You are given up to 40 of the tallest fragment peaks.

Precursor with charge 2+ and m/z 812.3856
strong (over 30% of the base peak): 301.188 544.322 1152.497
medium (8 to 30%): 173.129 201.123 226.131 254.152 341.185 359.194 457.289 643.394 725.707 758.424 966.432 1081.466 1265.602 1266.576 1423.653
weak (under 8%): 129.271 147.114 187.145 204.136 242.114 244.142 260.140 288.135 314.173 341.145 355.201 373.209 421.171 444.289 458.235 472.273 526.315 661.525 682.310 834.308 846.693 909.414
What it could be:
#1 VTGTLADGC(triox)DVSRPGK 90%
PTMs: trioxidation on C9; Chemical formula: C64H110N20O27S; Cleavages seen: 13 of 15; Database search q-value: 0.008; Residues the ladder does not order: V1-T2, G3-T4
Fragment ions: y1 at 147.114, a2 at 173.129, b2 at 201.123, y2 at 204.136, internal-SR-H2O at 226.131, internal-SR at 244.142, y3 at 301.188, b4-H2O at 341.185, b4 at 359.194, internal-TGTL at 373.209, y4 at 457.289, internal-DVSR at 458.235, b5 at 472.273, y5-H2O at 526.315, y5 at 544.322, y6 at 643.394, y7 at 758.424, y8 at 909.414, y9 at 966.432, y10 at 1081.466, y11 at 1152.497, y12 at 1265.602, y14 at 1423.653

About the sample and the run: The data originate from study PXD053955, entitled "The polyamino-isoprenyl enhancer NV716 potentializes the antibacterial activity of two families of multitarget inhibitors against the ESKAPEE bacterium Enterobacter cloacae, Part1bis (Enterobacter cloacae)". Species: Enterobacter cloacae. Sample details: strain: ATCC 23355; material: cell lysate; extract: streptavidin enrichment of click-labelled proteins. Cleaved with trypsin. The instrument used was Q Exactive Plus. Multiply charged fragments may be listed at their singly charged m/z, since the data were charge-deconvoluted.